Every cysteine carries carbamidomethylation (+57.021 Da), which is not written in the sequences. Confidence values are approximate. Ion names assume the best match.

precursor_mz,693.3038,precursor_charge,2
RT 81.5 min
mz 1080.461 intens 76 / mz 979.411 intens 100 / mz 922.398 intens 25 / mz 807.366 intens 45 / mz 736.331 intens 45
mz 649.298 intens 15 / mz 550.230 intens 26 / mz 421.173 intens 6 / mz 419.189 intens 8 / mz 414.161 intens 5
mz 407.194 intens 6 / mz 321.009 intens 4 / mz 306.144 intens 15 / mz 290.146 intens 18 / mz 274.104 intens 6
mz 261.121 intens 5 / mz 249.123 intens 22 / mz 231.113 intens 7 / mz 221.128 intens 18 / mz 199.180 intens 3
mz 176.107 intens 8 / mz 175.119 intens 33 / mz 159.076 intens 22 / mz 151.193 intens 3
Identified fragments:
159.076	b2
175.119	y1
221.128	internal FT-28
231.113	internal FT-18
249.123	internal FT
274.104	internal TGD
290.146	y2
306.144	b3
407.194	b4
419.189	y3
421.173	internal FTGD
550.230	y4
649.298	y5
736.331	y6
807.366	y7
922.398	y8
979.411	y9
1080.461	y10
Interpretation: SAFTGDASVMEDR
Confidence in the match: very strong, 99%
Next best: none found
Chemical formula: C56H88N16O23S | Calculated monoisotopic mass: 1384.5929 Da | Mass error: +0.1 ppm | Matched intensity: 95% | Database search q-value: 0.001 | Observed mass: 1384.593 Da | Specificity: one end was not made by the enzyme | Residues whose order the peaks leave open: S1-A2

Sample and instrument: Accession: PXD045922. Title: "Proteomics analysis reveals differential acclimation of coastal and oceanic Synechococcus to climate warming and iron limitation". Sample details: organism: Synechococcus sp; material: cells; medium: Aquil synthetic seawater. Protease: trypsin. The instrument used was Q Exactive.